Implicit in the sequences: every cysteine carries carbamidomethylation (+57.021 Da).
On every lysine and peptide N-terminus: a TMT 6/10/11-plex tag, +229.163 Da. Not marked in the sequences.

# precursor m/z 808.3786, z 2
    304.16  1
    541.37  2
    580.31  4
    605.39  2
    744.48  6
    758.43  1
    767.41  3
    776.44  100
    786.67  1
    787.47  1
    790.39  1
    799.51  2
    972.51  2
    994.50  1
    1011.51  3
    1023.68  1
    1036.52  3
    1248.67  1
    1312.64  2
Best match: M[Oxidation]LDQSTDFEER
Match confidence: highly likely, 90%
Lower-ranked matches: nothing close
Mods: oxidation on M1
Formula: C64[13C]4H107N16[15N]O26S
Monoisotopic mass: 1614.7398 Da
Matched intensity: 12%
Cleavages seen: 3 of 10
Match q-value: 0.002
Observed mass: 1614.743 Da
Peak identities: 304.16 [y2] | 580.31 [y4] | 605.39 [b3] | 799.51 [parent-H2O^2] | 1011.51 [y8] | 1036.52 [b7] | 1312.64 [b9]

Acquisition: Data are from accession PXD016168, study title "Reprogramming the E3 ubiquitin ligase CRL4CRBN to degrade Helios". The biological material was derived from Homo sapiens. Proteins were cut into peptides with trypsin. The measurements used Orbitrap Fusion Lumos as the mass spectrometer and CID for fragmentation. Fragment masses are of low resolution, good to about 0.5 m/z.